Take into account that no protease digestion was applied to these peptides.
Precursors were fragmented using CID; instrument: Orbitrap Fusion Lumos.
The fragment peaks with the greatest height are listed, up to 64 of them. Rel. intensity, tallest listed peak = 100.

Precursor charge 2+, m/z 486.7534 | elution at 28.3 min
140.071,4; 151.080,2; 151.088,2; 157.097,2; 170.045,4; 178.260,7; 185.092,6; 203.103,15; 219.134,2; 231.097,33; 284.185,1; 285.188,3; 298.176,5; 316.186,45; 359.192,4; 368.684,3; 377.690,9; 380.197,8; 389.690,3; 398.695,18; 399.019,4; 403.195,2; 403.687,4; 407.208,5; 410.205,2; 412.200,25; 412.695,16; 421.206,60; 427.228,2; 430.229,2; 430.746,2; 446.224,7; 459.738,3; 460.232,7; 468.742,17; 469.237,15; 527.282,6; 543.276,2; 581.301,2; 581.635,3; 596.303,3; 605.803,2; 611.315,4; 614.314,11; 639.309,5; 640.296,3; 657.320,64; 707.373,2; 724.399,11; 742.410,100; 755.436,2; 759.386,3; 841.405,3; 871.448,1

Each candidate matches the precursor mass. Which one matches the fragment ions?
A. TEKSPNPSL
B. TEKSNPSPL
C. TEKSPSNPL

A
Matched b and y ions: 15 for A, 11 for B and 11 for C.

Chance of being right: 99%
Ions assigned: 742.410 -> y7, 657.320 -> b6, 421.206 -> b8^2, 316.186 -> y3, 231.097 -> b2, 412.200 -> b8-18^2, 412.695 -> b8-17^2, 203.103 -> a2, 724.399 -> y7-18, 614.314 -> y6, 377.690 -> b7^2, 446.224 -> b4, 527.282 -> y5, 185.092 -> int SP, 639.309 -> b6-18, 298.176 -> y3-18, 359.192 -> b3, 640.296 -> b6-17, 841.405 -> b8, 596.303 -> y6-18, 368.684 -> b7-18^2, 219.134 -> y2, 430.229 -> y4, 543.276 -> b5, 157.097 -> int SP-28, 427.228 -> y8-18^2, 871.448 -> y8